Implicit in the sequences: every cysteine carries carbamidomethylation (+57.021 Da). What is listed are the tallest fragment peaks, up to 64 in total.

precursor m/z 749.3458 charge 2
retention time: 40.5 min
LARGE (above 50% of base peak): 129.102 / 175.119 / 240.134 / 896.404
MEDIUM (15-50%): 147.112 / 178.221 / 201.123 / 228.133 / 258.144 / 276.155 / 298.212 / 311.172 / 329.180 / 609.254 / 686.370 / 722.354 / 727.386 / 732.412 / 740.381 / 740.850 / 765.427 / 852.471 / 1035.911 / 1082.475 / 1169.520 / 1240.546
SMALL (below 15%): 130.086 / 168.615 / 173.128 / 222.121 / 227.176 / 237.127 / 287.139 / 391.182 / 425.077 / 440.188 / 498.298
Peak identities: 129.10 -> y1-H2O, 240.13 -> b2-H2O, 896.40 -> y8, 1240.55 -> y11, 258.14 -> b2, 1169.52 -> y10, 147.11 -> y1, 276.16 -> y2, 1082.48 -> y9, 329.18 -> b3, 201.12 -> SL internal, 311.17 -> b3-H2O, 609.25 -> y5, 130.09 -> y1-NH3, 391.18 -> y3, 440.19 -> y8-NH3 2+, 173.13 -> SL-CO internal
Best match: EKASWSSLSMDEK
Confidence in the match: very strong
Mass error: -3.1 ppm
Backbone bonds with an ion: 8 of 12
Protein match: Cytochrome c oxidase subunit 4 isoform 1, mitochondrial (COX4I1, P13073)
Protein's organism: Homo sapiens
Measured neutral mass: 1496.677 Da
Residues whose order the peaks leave open: E1-K2, S6-L8, S9-M10

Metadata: Sample: Homo sapiens. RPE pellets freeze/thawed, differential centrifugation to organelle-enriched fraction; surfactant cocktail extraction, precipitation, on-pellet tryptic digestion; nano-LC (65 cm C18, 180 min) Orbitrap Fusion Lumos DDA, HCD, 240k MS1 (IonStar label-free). Experimental condition: material: retinal pigment epithelium, organelle-enriched fraction; clinical group: early AMD (Minnesota Grading System stage 2). Digestion: trypsin. The data come from Orbitrap Fusion Lumos.